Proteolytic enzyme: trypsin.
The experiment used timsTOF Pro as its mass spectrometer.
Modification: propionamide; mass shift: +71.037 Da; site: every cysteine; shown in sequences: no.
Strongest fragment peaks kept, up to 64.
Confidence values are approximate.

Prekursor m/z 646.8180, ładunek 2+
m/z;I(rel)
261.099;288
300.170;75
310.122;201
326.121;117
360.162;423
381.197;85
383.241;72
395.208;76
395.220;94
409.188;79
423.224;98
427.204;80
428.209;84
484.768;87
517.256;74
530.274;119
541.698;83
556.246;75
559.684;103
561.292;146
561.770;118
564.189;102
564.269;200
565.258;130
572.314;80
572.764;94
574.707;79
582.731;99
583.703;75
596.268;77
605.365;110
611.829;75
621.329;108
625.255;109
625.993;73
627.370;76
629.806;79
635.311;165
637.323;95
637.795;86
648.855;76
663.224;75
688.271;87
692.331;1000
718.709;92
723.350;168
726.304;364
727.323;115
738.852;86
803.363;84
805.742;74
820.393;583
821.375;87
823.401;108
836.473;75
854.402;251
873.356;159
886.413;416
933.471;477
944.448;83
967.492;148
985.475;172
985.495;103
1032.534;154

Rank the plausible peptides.
MEVIQGASSSAGR, 99%

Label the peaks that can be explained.
360.16 -> b3, 564.27 -> y6, 635.31 -> y7, 692.33 -> y8, 803.36 -> y9-NH3, 820.39 -> y9, 886.41 -> b9-NH3, 933.47 -> y10, 1032.53 -> y11

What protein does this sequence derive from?
FERM, ARHGEF and pleckstrin domain-containing protein 2 (FARP2, O94887), residues 1018 to 1030.